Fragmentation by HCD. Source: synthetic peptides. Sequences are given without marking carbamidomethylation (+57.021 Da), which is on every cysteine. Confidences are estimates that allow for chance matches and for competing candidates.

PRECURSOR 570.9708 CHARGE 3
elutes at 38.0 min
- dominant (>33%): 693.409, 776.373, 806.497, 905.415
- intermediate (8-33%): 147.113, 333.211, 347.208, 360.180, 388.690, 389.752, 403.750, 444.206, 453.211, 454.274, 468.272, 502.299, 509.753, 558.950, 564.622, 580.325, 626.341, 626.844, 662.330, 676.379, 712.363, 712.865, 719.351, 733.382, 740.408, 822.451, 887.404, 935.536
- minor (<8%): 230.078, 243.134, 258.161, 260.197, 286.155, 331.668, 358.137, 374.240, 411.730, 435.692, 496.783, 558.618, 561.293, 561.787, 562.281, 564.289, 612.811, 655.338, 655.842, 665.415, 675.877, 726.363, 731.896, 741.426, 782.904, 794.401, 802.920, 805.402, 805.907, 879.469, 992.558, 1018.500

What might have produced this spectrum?
LRYFIIEGGCQNLK
Est. probability: 99%

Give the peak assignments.
y1 +K = 147.113; y2 +L = 260.197; y3 +N = 374.240; y4 +Q = 502.299; y5 +C = 662.330; y5^2+ = 331.668; y6 +G = 719.351; y6^2+ = 360.180; y7 +G = 776.373; y7^2+ = 388.690; y8 +E = 905.415; y8^2+ = 453.211; y9 +I = 1018.500; y9^2+ = 509.753; b4 = 580.325; b5 +I = 693.409; b5^2+ = 347.208; b6 +I = 806.497; b6^2+ = 403.750; b7 +E = 935.536; b7^2+ = 468.272; b8 +G = 992.558; b8^2+ = 496.783; b12^2+ = 726.363; b13^2+ +L = 782.904; y8-H2O = 887.404; y8-H2O^2+ = 444.206; y12-H2O^2+ = 712.363; b5-NH3 = 676.379; a5 = 665.415; internal IE = 243.134; y12-H2O^2+ M+1 = 712.865